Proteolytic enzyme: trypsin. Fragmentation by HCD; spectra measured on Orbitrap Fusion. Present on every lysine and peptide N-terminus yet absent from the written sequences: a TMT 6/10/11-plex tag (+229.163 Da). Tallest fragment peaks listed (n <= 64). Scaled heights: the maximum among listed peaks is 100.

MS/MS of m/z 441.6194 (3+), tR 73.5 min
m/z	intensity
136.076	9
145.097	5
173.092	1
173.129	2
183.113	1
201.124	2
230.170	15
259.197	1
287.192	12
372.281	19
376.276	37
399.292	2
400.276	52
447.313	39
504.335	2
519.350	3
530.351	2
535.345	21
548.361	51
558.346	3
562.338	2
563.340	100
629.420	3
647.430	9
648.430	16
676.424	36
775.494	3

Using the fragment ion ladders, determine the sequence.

Neutral mass 1321.836 Da (precursor m/z 441.6194, 3+).

For the y series, read from the C-terminus and start from water plus a proton (19.018):
y1 376.276: +357.258 = K(+229.16)
y2 447.313: +71.037 = A
y3 548.361: +101.048 = T
y4 647.430: +99.069 = V
Between the last y ion and the whole peptide (MH+): 675.41 = unidentified residues

The b series goes from the N-terminus, and its starting value is a proton (1.007):
b1 287.192: +286.185 = G with the terminal +229.16
b2 400.276: +113.084 = L/I
b3 563.340: +163.064 = Y
b4 676.424: +113.084 = L/I
b5 775.494: +99.070 = V
From the final b ion to the full peptide (MH+, water subtracted): 529.34 = unidentified residues

For the matched peptide, GIYIVTAK, the calculated mass is 1321.838 Da. These steps cannot tell L from I.

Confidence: 99%
What each peak is:
| m/z | ion |
|---|---|
| 136.076 | imm. Y |
| 145.097 | int. TA-CO |
| 173.092 | int. TA |
| 173.129 | int. VT-CO |
| 183.113 | int. VT-H2O |
| 201.124 | int. VT |
| 230.170 | whole tag |
| 259.197 | a1 |
| 287.192 | b1 |
| 372.281 | a2 |
| 376.276 | y1 |
| 400.276 | b2 |
| 447.313 | y2 |
| 530.351 | y3-H2O |
| 535.345 | a3 |
| 548.361 | y3 |
| 563.340 | b3 |
| 629.420 | y4-H2O |
| 647.430 | y4 |
| 648.430 | a4 |
| 676.424 | b4 |
| 775.494 | b5 |